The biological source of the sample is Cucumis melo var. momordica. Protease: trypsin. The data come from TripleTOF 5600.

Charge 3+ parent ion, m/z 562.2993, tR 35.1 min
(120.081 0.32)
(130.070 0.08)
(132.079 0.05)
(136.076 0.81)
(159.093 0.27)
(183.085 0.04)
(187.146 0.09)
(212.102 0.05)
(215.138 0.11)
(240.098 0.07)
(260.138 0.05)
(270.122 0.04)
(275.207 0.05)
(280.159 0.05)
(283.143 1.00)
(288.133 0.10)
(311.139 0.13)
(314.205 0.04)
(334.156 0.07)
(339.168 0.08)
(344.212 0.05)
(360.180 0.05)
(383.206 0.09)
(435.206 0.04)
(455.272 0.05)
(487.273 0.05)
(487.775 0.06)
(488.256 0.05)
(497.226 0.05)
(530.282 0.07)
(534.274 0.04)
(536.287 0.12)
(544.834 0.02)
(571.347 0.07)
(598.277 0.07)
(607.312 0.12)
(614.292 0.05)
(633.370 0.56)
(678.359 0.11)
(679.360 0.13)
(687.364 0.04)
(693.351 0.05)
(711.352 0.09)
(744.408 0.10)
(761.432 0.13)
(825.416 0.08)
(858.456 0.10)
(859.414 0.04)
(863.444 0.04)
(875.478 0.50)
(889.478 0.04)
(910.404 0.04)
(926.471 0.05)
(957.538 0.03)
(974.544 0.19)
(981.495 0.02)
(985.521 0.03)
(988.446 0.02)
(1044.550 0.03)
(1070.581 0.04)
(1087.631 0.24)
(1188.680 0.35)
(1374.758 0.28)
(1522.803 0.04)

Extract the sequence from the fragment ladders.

Precursor m/z 562.2993, charge 3+, neutral mass 1683.876 Da.

y series, read from the C-terminus, beginning at water plus a proton (19.018):
y2 275.207: +256.189 = a mass that would fit K + K
y? 633.370: +358.163 = residues not identified by this step
y? 761.432: +128.062 = Q
y? 875.478: +114.046 = N
y? 974.544: +99.066 = V
y? 1087.631: +113.087 = L/I
y? 1188.680: +101.049 = T
y? 1374.758: +186.078 = W
Interval from the last y ion to the full peptide (MH+): 310.13 = a gap consistent with F + Y

b series (read from the N-terminus; start 1.007, a proton):
b2 311.139: +310.132 = a gap consistent with F + Y
b3 497.226: +186.087 = W
b5 711.352: +214.126 = a gap consistent with L/I + T

What the steps support is <gap 310.132>WTLVNQ<gap 358.163><gap 256.189>; they leave the rest open. L is written for L/I.

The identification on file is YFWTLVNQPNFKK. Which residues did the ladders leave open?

Gap 310.132 -> YF (310.132)
Gap 358.163 -> PNF (358.164)
Gap 256.189 -> KK (256.190)
Total: 1683.877 Da calculated, 1683.876 Da from the precursor.

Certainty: 0.99
Matched peaks:
m/z 283.143: a2
m/z 136.076: imm(Y)
m/z 633.370: y5
m/z 875.478: y7
m/z 1188.680: y10
m/z 120.081: imm(F)
m/z 1374.758: y11
m/z 159.093: imm(W)
m/z 1087.631: y9
m/z 974.544: y8
m/z 311.139: b2
m/z 679.360: y11-NH3²⁺
m/z 761.432: y6
m/z 215.138: int. TL
m/z 288.133: int. WT
m/z 744.408: y6-NH3
m/z 858.456: y7-NH3
m/z 187.146: int. TL-CO
m/z 711.352: b5
m/z 334.156: int. FW
m/z 487.775: y8²⁺
m/z 260.138: int. WT-CO
m/z 497.226: b3
m/z 212.102: int. PN
m/z 275.207: y2
m/z 693.351: b5-H2O
m/z 435.206: int. FWT
m/z 270.122: int. WT-H2O